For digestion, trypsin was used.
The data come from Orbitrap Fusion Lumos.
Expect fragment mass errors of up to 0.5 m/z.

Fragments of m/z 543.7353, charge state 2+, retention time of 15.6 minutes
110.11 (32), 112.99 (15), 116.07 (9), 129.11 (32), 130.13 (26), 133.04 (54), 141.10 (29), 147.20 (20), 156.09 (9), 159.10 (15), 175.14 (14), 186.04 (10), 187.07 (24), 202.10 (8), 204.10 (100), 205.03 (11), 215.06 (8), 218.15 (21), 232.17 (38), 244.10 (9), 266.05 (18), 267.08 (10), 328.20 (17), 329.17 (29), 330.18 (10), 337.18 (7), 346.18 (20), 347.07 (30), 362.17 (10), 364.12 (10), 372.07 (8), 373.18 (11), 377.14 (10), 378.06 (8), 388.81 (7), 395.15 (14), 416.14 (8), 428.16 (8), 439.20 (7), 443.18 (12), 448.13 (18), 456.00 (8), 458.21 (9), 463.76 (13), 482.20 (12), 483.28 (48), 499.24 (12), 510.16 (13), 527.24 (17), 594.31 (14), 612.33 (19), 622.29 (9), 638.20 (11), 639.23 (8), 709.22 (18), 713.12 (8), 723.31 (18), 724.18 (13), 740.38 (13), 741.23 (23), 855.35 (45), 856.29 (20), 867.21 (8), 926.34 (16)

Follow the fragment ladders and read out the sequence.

Given a precursor m/z of 543.7353 and a charge of 2+, the neutral mass equals 1085.456 Da.

y series, C-terminal residue first, counted from water plus a proton (19.018):
y1 147.20: +128.18 = K/Q
y2 218.15: +70.95 = A
y3 346.18: +128.03 = K/Q
y4 483.28: +137.10 = H
y5 612.33: +129.05 = E
y6 740.38: +128.05 = K/Q
y7 855.35: +114.97 = D
y8 926.34: +70.99 = A
Delta (MH+ - last y): 160.12 = C(+57.02)

b ladder (N-terminus first), start = proton (1.007):
b2 232.17: +231.16 = possibly A + C(+57.02)
b3 347.07: +114.90 = D
b? 741.23: +394.16 = residues left unassigned
Beyond the last b ion, up to the whole peptide (MH+, less water): 327.22 = residues left unassigned

The matched peptide is C[Carbamidomethyl]ADQEHQAK, calculated mass 1085.456 Da. Telling K from Q takes more than these masses.

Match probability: 99%
Fragment matches:
204.10 → a2
133.04 → a1
483.28 → y4
855.35 → y7
232.17 → b2
129.11 → y1-H2O
110.11 → imm(H)
347.07 → b3
329.17 → y3-NH3 or b3-H2O
741.23 → b6
218.15 → y2
147.20 → y1
346.18 → y3
856.29 → y7 isotope
612.33 → y5
723.31 → y6-NH3 or b6-H2O
328.20 → y3-H2O
926.34 → y8
594.31 → y5-H2O
740.38 → y6
463.76 → y8++
458.21 → b4-NH3
428.16 → y7++
215.06 → b2-NH3